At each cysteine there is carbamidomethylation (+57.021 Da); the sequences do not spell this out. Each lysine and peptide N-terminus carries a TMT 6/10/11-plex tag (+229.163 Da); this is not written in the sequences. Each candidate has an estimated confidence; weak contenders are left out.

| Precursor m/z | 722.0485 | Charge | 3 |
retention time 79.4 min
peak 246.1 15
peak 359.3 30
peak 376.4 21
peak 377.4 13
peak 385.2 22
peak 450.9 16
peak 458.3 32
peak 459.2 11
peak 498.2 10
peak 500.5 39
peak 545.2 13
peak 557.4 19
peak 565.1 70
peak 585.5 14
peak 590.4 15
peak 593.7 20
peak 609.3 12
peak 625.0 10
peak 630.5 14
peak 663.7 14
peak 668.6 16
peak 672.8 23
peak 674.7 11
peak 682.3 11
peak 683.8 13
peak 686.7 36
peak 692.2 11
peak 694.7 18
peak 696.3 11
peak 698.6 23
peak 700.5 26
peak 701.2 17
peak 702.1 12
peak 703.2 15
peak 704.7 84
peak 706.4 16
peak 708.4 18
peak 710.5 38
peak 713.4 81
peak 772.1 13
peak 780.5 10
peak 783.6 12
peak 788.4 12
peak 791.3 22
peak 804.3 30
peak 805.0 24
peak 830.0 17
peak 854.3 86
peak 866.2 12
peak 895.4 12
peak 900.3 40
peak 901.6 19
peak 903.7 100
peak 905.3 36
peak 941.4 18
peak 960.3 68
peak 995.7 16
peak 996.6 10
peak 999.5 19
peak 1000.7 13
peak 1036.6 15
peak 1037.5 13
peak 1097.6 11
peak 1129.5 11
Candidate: PQASSAEVEMNAYVVLAR (90%)
Modifications: only the fixed ones
Chemical formula: C91[13C]4H155N24[15N]O30S
Cleavages seen: 11 of 17
Order taken from the database: P1-S5, A6-E7, A12-Y13
Identified fragments: 246.1 = y_2 +AR | 359.3 = y_3 +L | 458.3 = y_4 +V | 557.4 = y_5 +V | 791.3 = y_7 +AY | 905.3 = y_8 +N | 1036.6 = y_9 +M | 700.5 = b_5 | 900.3 = b_7 +AE | 999.5 = b_8 +V | 565.1 = b_9^2 +E | 630.5 = b_10^2 +M | 804.3 = b_13^2 +NAY | 854.3 = b_14^2 +V | 903.7 = b_15^2 +V | 960.3 = b_16^2 +L | 995.7 = b_17^2 +A | 682.3 = b_5-H2O | 498.2 = a_3 | 459.2 = y_4 isotope | 1000.7 = b_8 isotope | 1037.5 = y_9 isotope

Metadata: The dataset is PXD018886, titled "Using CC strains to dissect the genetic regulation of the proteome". The sample material stems from Mus musculus. The sample: material: liver; strain: Collaborative Cross inbred strains (mixed); mixed: 10 Collaborative Cross mice of both sexes plus pooled reference channel. The sample was digested using trypsin. MS2 spectra: CID, acquired on Orbitrap Fusion Lumos. The fragment scans are low resolution (about ±0.5 m/z).